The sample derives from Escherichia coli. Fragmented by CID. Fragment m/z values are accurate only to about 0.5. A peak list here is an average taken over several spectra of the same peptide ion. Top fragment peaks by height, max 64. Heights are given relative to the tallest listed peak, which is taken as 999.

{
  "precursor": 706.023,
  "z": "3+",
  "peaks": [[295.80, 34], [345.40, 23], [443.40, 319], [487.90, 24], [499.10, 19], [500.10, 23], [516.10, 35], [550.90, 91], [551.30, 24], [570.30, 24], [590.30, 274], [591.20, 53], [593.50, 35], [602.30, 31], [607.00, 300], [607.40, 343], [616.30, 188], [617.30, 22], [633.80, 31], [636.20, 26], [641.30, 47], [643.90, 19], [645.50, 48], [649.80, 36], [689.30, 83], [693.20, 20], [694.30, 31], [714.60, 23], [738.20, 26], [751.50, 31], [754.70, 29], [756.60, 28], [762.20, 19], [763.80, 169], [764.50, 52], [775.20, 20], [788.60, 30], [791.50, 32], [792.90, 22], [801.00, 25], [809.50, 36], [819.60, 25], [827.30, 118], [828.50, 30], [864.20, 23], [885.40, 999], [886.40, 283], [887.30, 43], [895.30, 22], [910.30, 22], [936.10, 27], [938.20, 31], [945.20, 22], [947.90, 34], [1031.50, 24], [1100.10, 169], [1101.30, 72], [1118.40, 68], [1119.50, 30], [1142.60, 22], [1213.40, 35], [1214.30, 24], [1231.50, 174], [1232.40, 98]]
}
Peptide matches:
1. VQGDVAAWFGSLPVVPEGC(cam)K (prob. 0.99)
Elemental formula: C96H146N24O28S
Intensity explained: 68%
From protein: Bifunctional polyhydroxybutyrate synthase / ABC transporter periplasmic binding protein (ydcS, P76108)
Taxon: Escherichia coli
Order not shown by the fragments: V1-Q2, G3-V5, P13-V14, P16-K20
Fragment annotation: 885.40 y8, 607.40 b12-H2O(2+), 443.40 y8(2+), 886.40 y8 iso1, 590.30 y5, 616.30 b12(2+), 1231.50 b12, 763.80 b15(2+), 827.30 b8, 1232.40 b12 iso1, 550.90 b11-H2O(2+), 689.30 y6, 1118.40 b11, 591.20 y5 iso1, 645.50 y12(2+), 641.30 b7, 1119.50 b11 iso1, 570.30 b6, 1031.50 b10, 945.20 y18(2+), 1142.60 y11, 499.10 b5